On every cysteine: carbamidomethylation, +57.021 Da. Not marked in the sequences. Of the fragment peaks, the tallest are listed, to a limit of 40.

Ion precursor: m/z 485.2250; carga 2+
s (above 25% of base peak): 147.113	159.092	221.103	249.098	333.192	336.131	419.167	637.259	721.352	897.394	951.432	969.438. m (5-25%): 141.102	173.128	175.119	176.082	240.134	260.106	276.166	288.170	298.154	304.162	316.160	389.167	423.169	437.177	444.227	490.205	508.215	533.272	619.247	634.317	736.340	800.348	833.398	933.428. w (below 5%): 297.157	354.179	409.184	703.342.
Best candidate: [-17.0265]-QHSTAEWK (confidence 0.99)
Elemental formula: C43H60N12O14; Mass error: +0.3 ppm; Cleavages seen: 6 of 7; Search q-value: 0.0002; Species: Caenorhabditis elegans; Neutral mass: 968.435 Da; Residues the ladder does not order: Q1-H2
Peak annotations: 147.113 = y1 | 159.092 = W immonium | 221.103 = a2 | 249.098 = b2 | 333.192 = y2 | 336.131 = b3 | 389.167 = int(STAE) | 409.184 = a4 | 419.167 = b4-H2O | 437.177 = b4 | 444.227 = y3-H2O | 490.205 = b5-H2O | 508.215 = b5 | 533.272 = y4 | 619.247 = b6-H2O | 634.317 = y5 | 637.259 = b6 | 703.342 = y6-H2O | 721.352 = y6 | 969.438 = precursor

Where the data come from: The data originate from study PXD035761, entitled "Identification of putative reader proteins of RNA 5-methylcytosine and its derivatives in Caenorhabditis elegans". Origin (species): Caenorhabditis elegans. Experimental condition: material: whole worm lysate, RNA bait pulldown; time: gravid adult; medium: NGM plates with E. coli HB101. The digesting enzyme was trypsin. Tandem mass spectra were obtained on Q Exactive. Fragment peaks have been charge-reduced to 1+ wherever their charge could be determined.